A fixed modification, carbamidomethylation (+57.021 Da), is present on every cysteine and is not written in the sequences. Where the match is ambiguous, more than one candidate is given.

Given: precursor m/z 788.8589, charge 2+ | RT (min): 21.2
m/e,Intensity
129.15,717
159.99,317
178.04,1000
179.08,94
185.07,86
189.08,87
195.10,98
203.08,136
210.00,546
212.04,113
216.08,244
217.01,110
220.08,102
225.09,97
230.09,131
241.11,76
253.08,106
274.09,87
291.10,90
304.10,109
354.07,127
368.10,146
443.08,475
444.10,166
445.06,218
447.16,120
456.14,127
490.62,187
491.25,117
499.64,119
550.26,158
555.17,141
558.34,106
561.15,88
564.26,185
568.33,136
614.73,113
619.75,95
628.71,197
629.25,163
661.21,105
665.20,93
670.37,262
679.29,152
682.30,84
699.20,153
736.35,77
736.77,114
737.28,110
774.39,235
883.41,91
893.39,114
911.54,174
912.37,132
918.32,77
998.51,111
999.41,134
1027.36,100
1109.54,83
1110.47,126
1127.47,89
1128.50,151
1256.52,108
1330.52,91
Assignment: KTSQLTDHSEETNS
Reliability: 0.99
Runners-up: none
Theoretical neutral mass: 1575.7013 Da
Bond coverage: 11 of 13
Observed mass: 1575.703 Da
Cleavage: one end was not made by the enzyme
Order not shown by the fragments: K1-T2, S3-Q4
Peaks accounted for:
220.08  y2
918.32  y8
230.09  b2
445.06  b4
558.34  b5
774.39  b7
911.54  b8
998.51  b9
1127.47  b10
1256.52  b11
736.35  b13++
203.08  y2-NH3
304.10  y3-NH3
561.15  y5-H2O
1330.52  y12-NH3
212.04  b2-H2O
893.39  b8-H2O
1109.54  b10-H2O
1110.47  b10-NH3

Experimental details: The proteins had been digested by trypsin. Spectra were acquired by HCD fragmentation. Fragment masses are of low resolution, good to about 0.5 m/z.